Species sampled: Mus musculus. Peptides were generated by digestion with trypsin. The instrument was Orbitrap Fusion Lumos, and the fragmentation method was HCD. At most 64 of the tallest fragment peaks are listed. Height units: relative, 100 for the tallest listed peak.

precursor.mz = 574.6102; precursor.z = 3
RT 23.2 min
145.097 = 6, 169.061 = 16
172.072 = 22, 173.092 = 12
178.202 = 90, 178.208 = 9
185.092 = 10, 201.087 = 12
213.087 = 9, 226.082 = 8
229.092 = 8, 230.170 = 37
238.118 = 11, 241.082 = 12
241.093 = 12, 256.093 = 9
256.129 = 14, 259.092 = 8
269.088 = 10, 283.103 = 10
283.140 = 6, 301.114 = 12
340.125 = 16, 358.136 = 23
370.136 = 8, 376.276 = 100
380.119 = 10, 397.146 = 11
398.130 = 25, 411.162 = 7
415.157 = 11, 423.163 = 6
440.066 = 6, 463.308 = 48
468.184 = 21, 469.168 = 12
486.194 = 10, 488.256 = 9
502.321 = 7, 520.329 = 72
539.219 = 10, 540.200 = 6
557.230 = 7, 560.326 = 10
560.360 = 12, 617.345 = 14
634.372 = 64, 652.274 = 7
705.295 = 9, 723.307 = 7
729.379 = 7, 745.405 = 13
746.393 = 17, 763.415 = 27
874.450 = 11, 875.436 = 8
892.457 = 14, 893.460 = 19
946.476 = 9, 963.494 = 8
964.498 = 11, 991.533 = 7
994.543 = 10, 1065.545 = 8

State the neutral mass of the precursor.
1720.809 Da, found by subtracting 1.00728 from the m/z and multiplying the difference by 3.

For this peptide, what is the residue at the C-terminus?
Lysine (K).

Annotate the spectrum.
[(376.276, "y_1 +K[TMT6plex]"), (463.308, "y_2 +S"), (520.329, "y_3 +G"), (634.372, "y_4 +N"), (763.415, "y_5 +E"), (892.457, "y_6 +E"), (963.494, "y_7 +A"), (301.114, "b_3 +[Acetyl]-SGN"), (358.136, "b_4 +G"), (415.157, "b_5 +G"), (486.194, "b_6 +A"), (557.230, "b_7 +A"), (502.321, "y_3-18"), (617.345, "y_4-17"), (745.405, "y_5-18"), (746.393, "y_5-17"), (874.450, "y_6-18"), (875.436, "y_6-17"), (946.476, "y_7-17"), (169.061, "b_2-18"), (283.103, "b_3-18"), (340.125, "b_4-18"), (397.146, "b_5-18"), (398.130, "b_5-17"), (468.184, "b_6-18"), (469.168, "b_6-17"), (539.219, "b_7-18"), (540.200, "b_7-17"), (145.097, "internal-AT-28"), (172.072, "internal-GN"), (173.092, "internal-AT"), (201.087, "internal-AE"), (229.092, "internal-GNG"), (241.082, "internal-EE-18"), (259.092, "internal-EE"), (230.170, "intact tag")]

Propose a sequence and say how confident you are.
[Acetyl]-SGNGGAATTAEENGSK[TMT6plex]
Match probability: 99%

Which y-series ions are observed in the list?
y1, y2, y3, y4, y5, y6 and y7.